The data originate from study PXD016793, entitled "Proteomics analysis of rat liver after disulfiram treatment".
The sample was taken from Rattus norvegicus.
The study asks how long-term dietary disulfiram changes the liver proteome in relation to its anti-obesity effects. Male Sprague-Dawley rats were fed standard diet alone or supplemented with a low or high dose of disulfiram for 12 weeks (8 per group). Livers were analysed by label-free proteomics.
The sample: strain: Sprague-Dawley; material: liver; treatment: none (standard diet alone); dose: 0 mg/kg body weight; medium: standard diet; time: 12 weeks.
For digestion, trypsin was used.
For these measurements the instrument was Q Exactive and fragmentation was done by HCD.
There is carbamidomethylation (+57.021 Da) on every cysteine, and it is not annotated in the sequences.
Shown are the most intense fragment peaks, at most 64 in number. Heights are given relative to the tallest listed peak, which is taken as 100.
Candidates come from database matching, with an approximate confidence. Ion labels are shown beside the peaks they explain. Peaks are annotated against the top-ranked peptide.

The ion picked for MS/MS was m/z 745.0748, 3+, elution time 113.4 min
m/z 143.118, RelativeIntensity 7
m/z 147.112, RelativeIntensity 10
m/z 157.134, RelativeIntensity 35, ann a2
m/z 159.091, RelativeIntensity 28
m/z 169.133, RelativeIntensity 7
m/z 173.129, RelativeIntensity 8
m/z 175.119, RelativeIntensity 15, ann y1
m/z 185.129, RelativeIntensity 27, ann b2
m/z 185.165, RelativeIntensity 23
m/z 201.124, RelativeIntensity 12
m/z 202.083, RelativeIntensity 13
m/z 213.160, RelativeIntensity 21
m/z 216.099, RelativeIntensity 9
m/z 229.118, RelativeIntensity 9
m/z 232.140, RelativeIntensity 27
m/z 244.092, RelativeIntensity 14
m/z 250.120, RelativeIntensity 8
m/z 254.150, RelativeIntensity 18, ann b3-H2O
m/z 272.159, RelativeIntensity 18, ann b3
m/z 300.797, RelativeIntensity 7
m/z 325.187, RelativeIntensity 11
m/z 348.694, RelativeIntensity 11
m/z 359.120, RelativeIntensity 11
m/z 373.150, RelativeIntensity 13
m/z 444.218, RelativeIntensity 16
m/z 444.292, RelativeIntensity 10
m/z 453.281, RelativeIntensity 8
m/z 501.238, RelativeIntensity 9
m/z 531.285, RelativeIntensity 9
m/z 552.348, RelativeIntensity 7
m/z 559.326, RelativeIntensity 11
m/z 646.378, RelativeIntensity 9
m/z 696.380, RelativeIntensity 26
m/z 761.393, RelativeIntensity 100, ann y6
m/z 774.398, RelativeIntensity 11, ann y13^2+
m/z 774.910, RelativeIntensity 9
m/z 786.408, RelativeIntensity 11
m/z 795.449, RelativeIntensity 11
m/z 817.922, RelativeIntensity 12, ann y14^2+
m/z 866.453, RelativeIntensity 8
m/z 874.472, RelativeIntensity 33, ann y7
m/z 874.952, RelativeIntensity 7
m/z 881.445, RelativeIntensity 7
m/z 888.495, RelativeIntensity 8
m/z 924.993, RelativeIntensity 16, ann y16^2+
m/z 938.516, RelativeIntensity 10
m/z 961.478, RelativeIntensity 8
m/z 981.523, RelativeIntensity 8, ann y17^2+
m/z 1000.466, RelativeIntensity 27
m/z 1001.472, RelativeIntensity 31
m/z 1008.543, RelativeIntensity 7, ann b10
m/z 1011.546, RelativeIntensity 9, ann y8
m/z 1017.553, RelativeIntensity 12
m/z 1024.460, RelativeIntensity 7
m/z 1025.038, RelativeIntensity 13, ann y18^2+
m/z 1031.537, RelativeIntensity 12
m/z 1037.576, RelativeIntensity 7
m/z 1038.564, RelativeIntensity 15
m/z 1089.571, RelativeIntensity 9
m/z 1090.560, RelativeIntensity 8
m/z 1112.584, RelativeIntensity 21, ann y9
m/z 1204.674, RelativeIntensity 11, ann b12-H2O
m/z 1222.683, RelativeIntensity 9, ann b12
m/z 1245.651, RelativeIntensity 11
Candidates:
* LASLTLSHNAITHLPENVFR (confident)
PTMs: none | Chemical formula: C100H161N29O29 | Calculated mass: 2232.2015 Da | Mass error: +0.5 ppm | Share of listed intensity explained: 39% | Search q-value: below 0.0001 | Protein's organism: Rattus norvegicus | Neutral mass: 2232.203 Da | Residues whose order the peaks leave open: L1-A2, T5-L6, H8-A10, P15-F19